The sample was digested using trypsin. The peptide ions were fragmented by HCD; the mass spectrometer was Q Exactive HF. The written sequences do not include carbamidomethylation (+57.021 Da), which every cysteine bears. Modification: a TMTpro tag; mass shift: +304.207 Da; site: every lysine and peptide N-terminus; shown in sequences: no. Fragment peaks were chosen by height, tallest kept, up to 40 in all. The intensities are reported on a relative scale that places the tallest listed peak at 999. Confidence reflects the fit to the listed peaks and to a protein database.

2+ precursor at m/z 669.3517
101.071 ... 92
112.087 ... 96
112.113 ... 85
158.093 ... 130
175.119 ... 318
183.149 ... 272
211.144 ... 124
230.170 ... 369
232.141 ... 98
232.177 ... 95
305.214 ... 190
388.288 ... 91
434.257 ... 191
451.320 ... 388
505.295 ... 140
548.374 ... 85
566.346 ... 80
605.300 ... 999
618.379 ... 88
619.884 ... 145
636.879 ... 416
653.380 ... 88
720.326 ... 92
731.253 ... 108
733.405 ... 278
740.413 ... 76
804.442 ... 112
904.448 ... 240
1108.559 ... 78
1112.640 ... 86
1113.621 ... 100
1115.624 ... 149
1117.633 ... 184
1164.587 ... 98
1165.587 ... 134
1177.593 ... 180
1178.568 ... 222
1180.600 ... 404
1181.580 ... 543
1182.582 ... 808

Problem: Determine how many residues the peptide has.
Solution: It contains 11 residues.

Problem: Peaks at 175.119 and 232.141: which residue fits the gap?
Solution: With a residue mass of 57.021, glycine (G) matches the gap of 57.022.

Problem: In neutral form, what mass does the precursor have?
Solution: 1336.689 Da, calculated as (m/z − 1.00728) × 2.

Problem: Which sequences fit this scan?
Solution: EAIDAASGSGR
Probability correct: 99%
Alternatives: none

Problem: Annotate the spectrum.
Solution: 112.087 [imm(R-NH3)], 158.093 [y(1)-NH3], 175.119 [y(1)], 232.141 [y(2)], 305.214 [cleaved tag], 434.257 [b(1)], 505.295 [b(2)], 605.300 [y(7)], 618.379 [b(3)], 720.326 [y(8)], 733.405 [b(4)], 804.442 [b(5)], 904.448 [y(10)]

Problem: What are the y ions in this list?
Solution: y1, y2, y7, y8 and y10.

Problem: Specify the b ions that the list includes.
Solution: b1, b2, b3, b4 and b5.